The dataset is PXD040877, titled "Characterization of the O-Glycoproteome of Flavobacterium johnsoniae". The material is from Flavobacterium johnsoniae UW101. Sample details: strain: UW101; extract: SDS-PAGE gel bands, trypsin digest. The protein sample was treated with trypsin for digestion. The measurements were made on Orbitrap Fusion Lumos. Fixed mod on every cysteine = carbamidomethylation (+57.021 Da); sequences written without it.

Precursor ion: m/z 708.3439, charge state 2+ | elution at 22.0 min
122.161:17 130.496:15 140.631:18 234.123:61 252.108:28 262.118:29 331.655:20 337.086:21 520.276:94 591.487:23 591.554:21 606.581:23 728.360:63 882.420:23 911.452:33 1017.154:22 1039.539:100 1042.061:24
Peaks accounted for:
m/z 234.12: a2
m/z 262.12: b2
m/z 520.28: y8 2+
m/z 728.36: y5
m/z 1039.54: y8
Peptide: NFDPTIHCQRK
Posterior probability: 90%
PTMs: only the fixed ones | Bond coverage: 3 of 10 | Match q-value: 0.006 | Organism: Flavobacterium johnsoniae | Neutral mass: 1414.673 Da